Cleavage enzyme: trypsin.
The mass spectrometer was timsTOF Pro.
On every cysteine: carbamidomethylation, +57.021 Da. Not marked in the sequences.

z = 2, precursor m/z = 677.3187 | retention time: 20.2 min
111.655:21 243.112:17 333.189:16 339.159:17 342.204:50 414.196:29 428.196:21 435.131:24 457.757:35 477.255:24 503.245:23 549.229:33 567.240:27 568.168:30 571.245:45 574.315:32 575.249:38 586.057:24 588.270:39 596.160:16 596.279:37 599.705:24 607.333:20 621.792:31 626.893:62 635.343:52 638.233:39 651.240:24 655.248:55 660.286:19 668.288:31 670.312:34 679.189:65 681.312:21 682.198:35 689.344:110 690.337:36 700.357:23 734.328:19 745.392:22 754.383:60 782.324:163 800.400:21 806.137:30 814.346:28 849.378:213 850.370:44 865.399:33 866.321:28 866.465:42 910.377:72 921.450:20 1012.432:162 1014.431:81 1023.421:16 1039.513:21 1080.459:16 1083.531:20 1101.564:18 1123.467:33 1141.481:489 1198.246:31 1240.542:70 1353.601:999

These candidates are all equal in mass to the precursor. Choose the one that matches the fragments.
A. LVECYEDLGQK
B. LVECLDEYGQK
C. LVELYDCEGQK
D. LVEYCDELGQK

Final answer: D, LVEYCDELGQK. Match counts for b and y ions: 6 for A, 5 for B, 5 for C and 8 for D.

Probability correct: 99%
Peak assignments: y9+ 1141.481, y7+ 849.378, y8+ 1012.432, y6+ 689.344, y10+ 1240.542, b3+ 342.204, y9++ 571.245, y9-H2O+ 1123.467, y5+ 574.315, EYCD internal 568.168